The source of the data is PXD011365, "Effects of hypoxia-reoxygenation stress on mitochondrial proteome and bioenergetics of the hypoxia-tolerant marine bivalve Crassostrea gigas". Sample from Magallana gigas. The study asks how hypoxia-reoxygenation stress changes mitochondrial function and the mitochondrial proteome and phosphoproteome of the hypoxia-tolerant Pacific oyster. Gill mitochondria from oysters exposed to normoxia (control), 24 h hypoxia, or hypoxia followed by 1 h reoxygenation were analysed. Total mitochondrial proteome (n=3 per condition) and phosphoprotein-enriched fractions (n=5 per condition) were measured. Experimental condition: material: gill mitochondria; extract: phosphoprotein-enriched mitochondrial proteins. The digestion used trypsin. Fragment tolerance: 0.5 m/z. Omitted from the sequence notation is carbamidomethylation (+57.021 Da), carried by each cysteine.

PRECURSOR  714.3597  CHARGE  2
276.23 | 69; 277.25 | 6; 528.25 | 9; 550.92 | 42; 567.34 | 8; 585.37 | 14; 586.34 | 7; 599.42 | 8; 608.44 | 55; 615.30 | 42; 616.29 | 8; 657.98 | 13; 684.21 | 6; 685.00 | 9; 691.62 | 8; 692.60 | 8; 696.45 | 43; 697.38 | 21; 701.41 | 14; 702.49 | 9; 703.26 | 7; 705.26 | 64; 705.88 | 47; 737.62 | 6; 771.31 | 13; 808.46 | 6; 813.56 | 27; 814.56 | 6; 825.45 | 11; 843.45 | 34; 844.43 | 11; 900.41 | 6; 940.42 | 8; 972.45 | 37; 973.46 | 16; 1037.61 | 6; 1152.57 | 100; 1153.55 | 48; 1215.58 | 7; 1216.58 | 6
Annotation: 276.23 y(2), 528.25 y(4), 615.30 y(5), 843.45 y(7), 972.45 y(8), 550.92 y(9)++, 1215.58 y(10), 608.44 y(10)++, 657.98 y(11)++, 585.37 b(5), 813.56 b(7), 900.41 b(8), 1037.61 b(9), 1152.57 b(10), 825.45 y(7)-H2O, 599.42 y(10)-H2O++, 567.34 b(5)-H2O, 705.26 prec-H2O++, 586.34 b(5) 13C, 616.29 y(5) 13C, 814.56 b(7) 13C, 844.43 y(7) 13C, 973.46 y(8) 13C, 1153.55 b(10) 13C, 1216.58 y(10) 13C
Leading candidate: LVDKEEVSHDTR
Posterior probability: 99%
Could also be: none found
PTMs: none; Molecular formula: C59H98N18O23; Bond coverage: 9 of 11; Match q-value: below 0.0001; Observed mass: 1426.705 Da; Order not fixed by the main ion series: E6-V7, T11-R12